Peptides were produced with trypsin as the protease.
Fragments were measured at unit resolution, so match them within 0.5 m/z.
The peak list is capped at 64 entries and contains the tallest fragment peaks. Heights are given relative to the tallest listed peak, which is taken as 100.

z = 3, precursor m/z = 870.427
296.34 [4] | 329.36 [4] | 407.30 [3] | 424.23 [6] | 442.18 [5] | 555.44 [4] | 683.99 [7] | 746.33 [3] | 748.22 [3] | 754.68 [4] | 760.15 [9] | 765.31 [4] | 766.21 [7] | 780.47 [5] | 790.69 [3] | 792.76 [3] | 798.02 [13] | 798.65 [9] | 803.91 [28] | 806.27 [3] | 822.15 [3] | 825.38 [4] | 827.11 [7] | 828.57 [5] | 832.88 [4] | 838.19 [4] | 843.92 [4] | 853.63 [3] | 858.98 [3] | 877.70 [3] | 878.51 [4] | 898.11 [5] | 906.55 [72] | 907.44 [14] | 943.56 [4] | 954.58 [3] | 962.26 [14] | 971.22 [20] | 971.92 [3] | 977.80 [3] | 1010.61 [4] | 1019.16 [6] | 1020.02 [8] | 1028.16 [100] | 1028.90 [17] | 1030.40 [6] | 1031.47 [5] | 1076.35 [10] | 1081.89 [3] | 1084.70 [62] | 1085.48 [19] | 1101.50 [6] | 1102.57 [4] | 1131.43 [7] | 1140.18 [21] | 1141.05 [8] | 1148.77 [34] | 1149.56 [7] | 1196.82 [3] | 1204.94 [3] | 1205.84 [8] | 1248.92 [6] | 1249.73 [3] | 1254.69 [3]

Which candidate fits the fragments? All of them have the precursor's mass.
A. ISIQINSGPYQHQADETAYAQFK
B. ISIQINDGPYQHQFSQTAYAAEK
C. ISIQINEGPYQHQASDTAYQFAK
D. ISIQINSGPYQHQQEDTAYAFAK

The answer is C.

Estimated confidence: 99%
Peak annotations: 943.56 = y8, 1030.40 = y9, 1101.50 = y10, 683.99 = y12^2, 906.55 = y16^2, 971.22 = y17^2, 1028.16 = y18^2, 1084.70 = y19^2, 1148.77 = y20^2, 803.91 = y21^3, 442.18 = b4, 555.44 = b5, 760.15 = y20-H2O^3, 424.23 = b4-H2O, 962.26 = y17-H2O^2 or y17-NH3^2, 1031.47 = y9 M+1, 1102.57 = y10 M+1